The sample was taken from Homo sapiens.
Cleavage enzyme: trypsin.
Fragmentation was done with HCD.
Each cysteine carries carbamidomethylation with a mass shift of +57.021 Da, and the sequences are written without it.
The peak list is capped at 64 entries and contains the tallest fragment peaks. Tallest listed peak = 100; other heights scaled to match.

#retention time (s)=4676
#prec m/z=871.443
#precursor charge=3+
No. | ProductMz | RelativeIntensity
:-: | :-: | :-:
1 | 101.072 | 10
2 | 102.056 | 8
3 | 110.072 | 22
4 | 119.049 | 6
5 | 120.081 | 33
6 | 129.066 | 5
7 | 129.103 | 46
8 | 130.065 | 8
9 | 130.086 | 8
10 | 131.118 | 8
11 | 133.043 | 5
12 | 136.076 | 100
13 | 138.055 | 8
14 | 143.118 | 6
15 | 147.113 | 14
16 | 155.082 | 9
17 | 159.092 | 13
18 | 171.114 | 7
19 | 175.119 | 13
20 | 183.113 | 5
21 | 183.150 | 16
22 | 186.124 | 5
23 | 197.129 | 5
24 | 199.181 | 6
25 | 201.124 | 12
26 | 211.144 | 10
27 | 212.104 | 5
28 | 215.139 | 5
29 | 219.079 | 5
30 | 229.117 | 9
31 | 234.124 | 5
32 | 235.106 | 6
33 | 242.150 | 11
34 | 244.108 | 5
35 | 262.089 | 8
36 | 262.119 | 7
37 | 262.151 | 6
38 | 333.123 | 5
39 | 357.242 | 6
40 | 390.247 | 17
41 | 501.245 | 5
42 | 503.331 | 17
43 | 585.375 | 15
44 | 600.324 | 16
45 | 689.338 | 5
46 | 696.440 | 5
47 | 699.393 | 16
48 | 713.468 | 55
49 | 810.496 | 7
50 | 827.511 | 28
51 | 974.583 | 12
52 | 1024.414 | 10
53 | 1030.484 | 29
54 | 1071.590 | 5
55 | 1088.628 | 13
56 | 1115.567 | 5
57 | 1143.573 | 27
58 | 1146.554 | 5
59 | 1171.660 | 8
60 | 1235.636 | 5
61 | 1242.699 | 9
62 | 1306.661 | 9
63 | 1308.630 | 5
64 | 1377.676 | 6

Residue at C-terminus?
K (lysine).

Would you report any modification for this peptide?
Yes. To report: oxidation on M13.

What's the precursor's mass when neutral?
2611.307 Da, from (m/z − 1.00728) × 3.

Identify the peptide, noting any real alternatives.
KGWEVVESDLYAM(+15.99)NFNPIISRK - almost certain

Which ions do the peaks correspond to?
136.076 (imm Y), 713.468 (y6+), 129.103 (y1-H2O+), 120.081 (imm F), 1030.484 (b9+), 827.511 (y7+), 1143.573 (b10+), 503.331 (y4+), 390.247 (y3+), 699.393 (b6+), 600.324 (b5+), 183.150 (int(PI-CO)), 147.113 (y1+), 1088.628 (y9+), 159.092 (imm W), 201.124 (int(IS)), 974.583 (y8+), 211.144 (int(PI)), 1306.661 (p++), 229.117 (int(EV)), 1242.699 (y11-CH4SO+), 102.056 (imm E), 262.089 (int(M(+15.99)N)), 130.086 (y1-NH3+), 1171.660 (y10-CH4SO+), 810.496 (y7-NH3+), 262.119 (int(NF)), 1377.676 (b12+), 357.242 (y6++), 244.108 (int(GW)), 183.113 (int(IS-H2O)), 186.124 (b2+), 501.245 (b4+), 1071.590 (y9-NH3+), 689.338 (b12++), 333.123 (int(AM(+15.99)N)), 212.104 (int(NP)), 234.124 (int(NF-CO)), 219.079 (int(AM(+15.99))), 696.440 (y6-NH3+), 1146.554 (b20-H2O++)

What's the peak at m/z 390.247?
That's y3+ at m/z 390.247, in other words the last 3 residues (SRK), charge 1+.

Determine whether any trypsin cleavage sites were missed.
Number missed: 2, directly after K1 and R21.